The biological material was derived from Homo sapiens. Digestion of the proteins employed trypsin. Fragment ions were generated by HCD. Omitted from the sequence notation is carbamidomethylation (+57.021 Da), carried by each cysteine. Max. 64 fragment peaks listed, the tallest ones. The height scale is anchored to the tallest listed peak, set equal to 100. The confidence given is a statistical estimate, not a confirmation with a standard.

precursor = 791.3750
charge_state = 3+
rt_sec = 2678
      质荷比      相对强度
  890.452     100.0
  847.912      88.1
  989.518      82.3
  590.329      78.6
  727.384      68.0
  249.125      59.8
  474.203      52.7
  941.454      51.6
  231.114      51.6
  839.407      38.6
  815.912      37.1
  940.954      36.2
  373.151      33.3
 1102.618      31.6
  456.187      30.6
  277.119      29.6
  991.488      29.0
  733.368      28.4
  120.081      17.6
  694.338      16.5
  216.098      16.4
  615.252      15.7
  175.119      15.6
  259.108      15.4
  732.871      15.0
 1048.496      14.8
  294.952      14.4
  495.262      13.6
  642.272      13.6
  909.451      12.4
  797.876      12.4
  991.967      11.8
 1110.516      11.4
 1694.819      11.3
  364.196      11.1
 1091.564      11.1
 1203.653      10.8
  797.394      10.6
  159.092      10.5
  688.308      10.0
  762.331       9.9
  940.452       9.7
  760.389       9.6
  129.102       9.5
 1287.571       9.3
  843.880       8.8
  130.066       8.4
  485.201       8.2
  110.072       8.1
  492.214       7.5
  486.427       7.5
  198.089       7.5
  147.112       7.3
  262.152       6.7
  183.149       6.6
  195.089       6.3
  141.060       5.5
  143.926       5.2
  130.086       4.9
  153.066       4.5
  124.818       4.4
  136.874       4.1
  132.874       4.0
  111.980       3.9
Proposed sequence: EFNTWTEM(+15.99)NTIVYHGSLASR
Match confidence: 0.99
Lower-ranked matches: none
Modified residues: oxidation on M8
Molecular formula: C104H154N28O34S
Calculated monoisotopic mass: 2371.0903 Da
Mass error: +5.4 ppm
Taxon: Homo sapiens
Stretches of unproven order: E1-F2, M8-N9, T10-I11, G15-A18
Peak assignments: 110.07 [H immonium], 120.08 [F immonium], 159.09 [W immonium], 175.12 [y1], 195.09 [internal HG], 198.09 [internal NT-H2O], 216.10 [internal NT], 249.13 [a2], 259.11 [b2-H2O], 262.15 [y2], 277.12 [b2], 364.20 [y7^2], 373.15 [b3-H2O], 474.20 [b4-H2O], 492.21 [b4], 495.26 [y9^2], 590.33 [y6], 727.38 [y7], 732.87 [y13^2], 797.39 [y14^2], 815.91 [y15-CH4SO^2], 839.41 [y15-NH3^2], 847.91 [y15^2], 890.45 [y8], 940.95 [y16^2], 941.45 [y16^2 13C], 989.52 [y9], 991.49 [y17^2], 1048.50 [y18^2], 1203.65 [y11], 1694.82 [y15]